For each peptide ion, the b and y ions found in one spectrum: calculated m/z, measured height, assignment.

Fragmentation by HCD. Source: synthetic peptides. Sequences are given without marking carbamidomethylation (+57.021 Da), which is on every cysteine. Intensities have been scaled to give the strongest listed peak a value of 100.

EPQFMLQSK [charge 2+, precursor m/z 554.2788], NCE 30
147.113	34	y1
234.145	66	y2
362.203	52	y3
441.231	20	y7(2+)
475.287	96	y4
489.758	27	y8(2+)
606.328	100	y5
753.396	68	y6
881.455	25	y7

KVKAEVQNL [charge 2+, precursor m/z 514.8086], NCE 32
132.102	28	y1
228.171	20	b2
246.145	72	y2
328.211	19	b6(2+)
356.266	17	b3
374.203	8	y3
392.240	20	b7(2+)
427.303	9	b4
449.261	26	b8(2+)
473.272	5	y4
556.345	34	b5
655.414	60	b6
783.472	100	b7
801.446	26	y7
897.515	22	b8
900.515	11	y8

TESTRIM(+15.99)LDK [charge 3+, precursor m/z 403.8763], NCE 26
147.113	12	y1
231.098	16	b2
262.140	3	y2
446.750	4	y7(2+)
490.266	100	y8(2+)
522.259	2	y4
532.258	1	b9(2+)
554.787	26	y9(2+)
575.278	2	b5